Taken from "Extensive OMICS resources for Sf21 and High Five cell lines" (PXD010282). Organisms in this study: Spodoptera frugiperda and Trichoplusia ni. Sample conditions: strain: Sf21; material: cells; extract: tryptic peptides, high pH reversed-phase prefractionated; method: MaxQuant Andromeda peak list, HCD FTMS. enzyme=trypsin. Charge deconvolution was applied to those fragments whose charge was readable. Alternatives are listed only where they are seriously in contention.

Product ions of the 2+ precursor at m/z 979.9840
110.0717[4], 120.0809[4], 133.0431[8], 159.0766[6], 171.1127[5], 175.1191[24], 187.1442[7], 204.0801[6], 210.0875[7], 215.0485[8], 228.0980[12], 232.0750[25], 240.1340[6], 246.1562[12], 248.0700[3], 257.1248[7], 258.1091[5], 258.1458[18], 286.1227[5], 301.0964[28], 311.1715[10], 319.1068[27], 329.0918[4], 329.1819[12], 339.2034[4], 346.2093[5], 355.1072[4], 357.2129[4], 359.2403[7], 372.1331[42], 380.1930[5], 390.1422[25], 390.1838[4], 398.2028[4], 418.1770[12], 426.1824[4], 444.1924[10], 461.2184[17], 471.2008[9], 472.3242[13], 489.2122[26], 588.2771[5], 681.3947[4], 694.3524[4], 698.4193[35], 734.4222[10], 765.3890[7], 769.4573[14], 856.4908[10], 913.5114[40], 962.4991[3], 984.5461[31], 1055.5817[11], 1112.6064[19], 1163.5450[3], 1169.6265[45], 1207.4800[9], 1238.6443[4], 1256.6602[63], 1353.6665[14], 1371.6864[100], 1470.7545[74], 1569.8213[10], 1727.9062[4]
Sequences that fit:
1. AC(cam)SAVVN(deam)SGGAAGSAPELLAR (confident)
Mods: carbamidomethylation on C2 and deamidation on N7 | Molecular formula: C80H135N25O30S | Mass error: +0.4 ppm | Share of listed intensity explained: 84% | Backbone bonds with an ion: 18 of 20 | Order not fixed by the main ion series: A1-C2, P16-E17
Matched peaks:
133.0431	C(cam) immonium
159.0766	int SA
171.1127	int AV
175.1191	y1+
204.0801	a2+
232.0750	b2+
240.1340	int SAV-H2O
246.1562	y2+
248.0700	int C(cam)S
257.1248	int GGAA
258.1458	int SAV
301.0964	b3-H2O+
319.1068	b3+
357.2129	int SAVV
359.2403	y3+
372.1331	b4-H2O+
390.1422	b4+
418.1770	int C(cam)SAV
461.2184	a5+
471.2008	b5-H2O+
472.3242	y4+
489.2122	b5+
588.2771	b6+
681.3947	y6-NH3+
698.4193	y6+
769.4573	y7+
856.4908	y8+
913.5114	y9+
984.5461	y10+
1055.5817	y11+
1112.6064	y12+
1169.6265	y13+
1238.6443	y14-H2O+
1256.6602	y14+
1353.6665	y15-H2O+
1371.6864	y15+
1470.7545	y16+
1569.8213	y17+
1727.9062	y19+